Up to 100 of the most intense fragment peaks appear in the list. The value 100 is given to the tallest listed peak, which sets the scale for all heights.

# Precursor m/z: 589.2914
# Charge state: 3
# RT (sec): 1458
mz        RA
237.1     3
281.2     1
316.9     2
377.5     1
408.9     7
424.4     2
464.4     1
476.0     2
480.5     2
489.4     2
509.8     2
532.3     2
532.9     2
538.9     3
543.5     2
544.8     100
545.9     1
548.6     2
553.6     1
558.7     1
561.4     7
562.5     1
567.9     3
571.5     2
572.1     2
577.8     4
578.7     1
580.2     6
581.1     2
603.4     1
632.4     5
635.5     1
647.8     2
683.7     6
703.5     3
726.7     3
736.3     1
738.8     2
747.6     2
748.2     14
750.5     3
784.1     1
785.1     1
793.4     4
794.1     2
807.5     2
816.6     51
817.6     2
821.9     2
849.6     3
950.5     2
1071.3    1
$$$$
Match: K[+6.0201]HEAFESDLAAHQDR[+6.0201]
Confidence: 99%
Not ruled out: none
Modified residues: a heavy SILAC label on K1 and a heavy SILAC label on R15; Precursor error: -3.3 ppm; Precursor neutral mass: 1764.852 Da; Stretches of unproven order: A4-E6, S7-D8, Q13-D14
Ions assigned: 316.9 y5²⁺, 408.9 y7²⁺, 424.4 y3, 509.8 y9²⁺, 544.8 y14³⁺, 561.4 y4, 562.5 y4+i, 567.9 b10²⁺, 632.4 y5, 683.7 y12²⁺, 703.5 y6, 748.2 y13²⁺, 793.4 b14²⁺, 816.6 y14²⁺ or y7, 950.5 b8

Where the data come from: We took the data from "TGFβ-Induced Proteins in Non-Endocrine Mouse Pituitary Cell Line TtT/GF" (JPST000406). Sample source (organism): Mus musculus. Sample details: strain: TtT/GF; material: cultured cells; silac mix: vehicle (light) and TGFβ (heavy); fraction: fraction 8. Proteolysis was carried out with trypsin. The instrument in this experiment was LTQ Orbitrap. Fragment tolerance: 0.5 m/z.